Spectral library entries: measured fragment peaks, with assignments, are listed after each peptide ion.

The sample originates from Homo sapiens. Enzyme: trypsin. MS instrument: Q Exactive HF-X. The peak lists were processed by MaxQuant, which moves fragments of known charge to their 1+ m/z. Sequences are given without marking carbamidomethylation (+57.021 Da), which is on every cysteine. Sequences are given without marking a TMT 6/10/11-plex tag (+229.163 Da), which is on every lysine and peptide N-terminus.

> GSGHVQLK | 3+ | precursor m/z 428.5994
{101.071, 0.06} <imm. Q>,
{110.071, 1.00} <imm. H>,
{112.087, 0.05},
{113.115, 0.07},
{115.086, 0.03},
{116.070, 0.04},
{136.076, 0.04},
{158.092, 0.08},
{171.113, 0.03},
{175.119, 0.48},
{183.149, 0.06},
{197.128, 0.05},
{230.170, 0.47} <cleaved tag>,
{248.180, 0.06},
{271.175, 0.07},
{288.203, 0.08},
{301.207, 0.04},
{320.680, 0.04},
{344.212, 0.08},
{359.028, 0.12},
{368.228, 0.06},
{374.223, 0.06} <b2>,
{376.275, 0.34} <y1>,
{385.255, 0.29},
{402.251, 0.15},
{407.263, 0.06},
{431.244, 0.56} <b3>,
{439.266, 0.03},
{456.292, 0.04},
{471.309, 0.05},
{489.359, 0.24} <y2>,
{522.314, 0.10},
{524.313, 0.03},
{540.309, 0.59} <a4>,
{542.350, 0.04},
{559.431, 0.04},
{568.303, 0.68} <b4>,
{570.345, 0.16},
{587.426, 0.04},
{599.407, 0.07} <y3-H2O>,
{600.391, 0.14} <y3-NH3>,
{617.418, 0.16} <y3>,
{639.376, 0.04} <a5>,
{667.370, 0.07} <b5>,
{685.498, 0.04},
{688.474, 0.09},
{699.410, 0.20},
{702.422, 0.14},
{716.429, 0.03},
{716.469, 0.19},
{716.482, 0.04} <y4>,
{720.413, 0.05},
{771.511, 0.11},
{795.430, 0.04} <b6>,
{799.506, 0.11},
{816.532, 0.11},
{880.530, 0.04},
{899.570, 0.16},
{927.565, 0.22},
{963.569, 0.05},
{991.564, 0.05},
{1081.630, 0.04},
{1097.670, 0.05},
{1107.654, 0.05}
ID confidence: 99%